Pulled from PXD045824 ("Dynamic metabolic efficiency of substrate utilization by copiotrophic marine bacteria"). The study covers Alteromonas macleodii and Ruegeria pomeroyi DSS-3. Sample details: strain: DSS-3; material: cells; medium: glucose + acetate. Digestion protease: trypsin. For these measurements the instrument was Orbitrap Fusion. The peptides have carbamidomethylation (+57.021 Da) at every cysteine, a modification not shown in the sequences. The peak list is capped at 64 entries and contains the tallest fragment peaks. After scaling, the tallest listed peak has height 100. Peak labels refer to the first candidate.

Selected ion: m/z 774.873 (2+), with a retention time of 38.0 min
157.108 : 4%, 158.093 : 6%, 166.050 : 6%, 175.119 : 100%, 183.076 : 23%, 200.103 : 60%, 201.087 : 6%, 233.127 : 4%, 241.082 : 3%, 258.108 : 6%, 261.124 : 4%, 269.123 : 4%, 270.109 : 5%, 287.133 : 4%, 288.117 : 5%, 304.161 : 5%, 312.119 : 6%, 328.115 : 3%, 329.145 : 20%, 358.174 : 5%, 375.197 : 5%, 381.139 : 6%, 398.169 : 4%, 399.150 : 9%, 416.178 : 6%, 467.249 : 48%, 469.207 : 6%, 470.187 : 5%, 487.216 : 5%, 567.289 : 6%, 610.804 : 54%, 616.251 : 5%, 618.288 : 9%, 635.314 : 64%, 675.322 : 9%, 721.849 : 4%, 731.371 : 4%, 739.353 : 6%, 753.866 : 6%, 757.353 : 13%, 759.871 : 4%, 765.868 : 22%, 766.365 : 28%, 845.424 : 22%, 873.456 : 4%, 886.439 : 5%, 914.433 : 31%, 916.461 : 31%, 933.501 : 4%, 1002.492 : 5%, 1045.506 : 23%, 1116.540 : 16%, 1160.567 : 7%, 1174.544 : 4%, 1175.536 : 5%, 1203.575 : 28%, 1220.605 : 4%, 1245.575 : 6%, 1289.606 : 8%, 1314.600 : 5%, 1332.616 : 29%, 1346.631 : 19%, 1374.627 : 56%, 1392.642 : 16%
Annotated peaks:
175.12 y1
304.16 y2
375.20 y3
635.31 y5
933.50 y8
467.25 y8^2
567.29 y10^2
1220.61 y11
610.80 y11^2
675.32 y12^2
739.35 y13^2
200.10 b2
329.15 b3
416.18 b4
487.22 b5
616.25 b6
914.43 b9
1174.54 b11
1245.58 b12
1374.63 b13
157.11 y1-18
158.09 y1-17
287.13 y2-17
358.17 y3-17
618.29 y5-17
845.42 y7-17
916.46 y8-17
1045.51 y9-17
1116.54 y10-17
1203.58 y11-17
1332.62 y12-17
183.08 b2-17
312.12 b3-17
398.17 b4-18
399.15 b4-17
469.21 b5-18
470.19 b5-17
886.44 a9
1346.63 a13
765.87 precursor-18^2
766.37 precursor-17^2
201.09 internal AE
233.13 internal PY-28
258.11 internal QE
261.12 internal PY
270.11 internal ESA-18
288.12 internal ESA
Top candidate: AQESAEAARPYAER
Reliability: 99%
Modifications: none
Molecular formula: C64H101N21O24
Calculated mass: 1547.7328 Da
Cleavages seen: 10 of 13
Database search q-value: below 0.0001
From protein: ATP synthase gamma chain (atpG, Q5LNP0)
Order not fixed by the main ion series: A7-R9, P10-Y11